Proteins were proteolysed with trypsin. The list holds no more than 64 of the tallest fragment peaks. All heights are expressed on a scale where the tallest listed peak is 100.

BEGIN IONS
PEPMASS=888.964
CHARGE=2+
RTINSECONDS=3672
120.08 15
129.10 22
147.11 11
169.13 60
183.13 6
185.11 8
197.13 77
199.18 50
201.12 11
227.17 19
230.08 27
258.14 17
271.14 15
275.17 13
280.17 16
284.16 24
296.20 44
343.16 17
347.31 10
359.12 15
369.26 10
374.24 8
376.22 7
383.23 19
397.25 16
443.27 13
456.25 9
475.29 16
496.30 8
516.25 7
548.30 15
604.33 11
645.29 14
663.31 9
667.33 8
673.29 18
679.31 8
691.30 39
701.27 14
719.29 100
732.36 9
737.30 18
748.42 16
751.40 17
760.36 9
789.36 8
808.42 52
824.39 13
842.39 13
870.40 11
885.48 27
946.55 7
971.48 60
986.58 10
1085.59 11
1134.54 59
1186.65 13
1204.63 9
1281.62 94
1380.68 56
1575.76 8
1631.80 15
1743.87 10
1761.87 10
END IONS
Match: ISPVVFYYGFETVQK
Probability correct: 99%
Modified residues: none; Monoisotopic mass: 1775.9134 Da; Share of listed intensity explained: 40%; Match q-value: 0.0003
Fragment annotation: 147.11 is y1 +K, 275.17 is y2 +Q, 374.24 is y3 +V, 475.29 is y4 +T, 604.33 is y5 +E, 751.40 is y6 +F, 808.42 is y7 +G, 971.48 is y8 +Y, 1134.54 is y9 +Y, 1281.62 is y10 +F, 1380.68 is y11 +V, 201.12 is b2 +IS, 397.25 is b4 +PV, 129.10 is y1-H2O, 258.14 is y2-NH3, 280.17 is b3-H2O, 296.20 is internal PVV, 443.27 is internal PVVF, 120.08 is imm F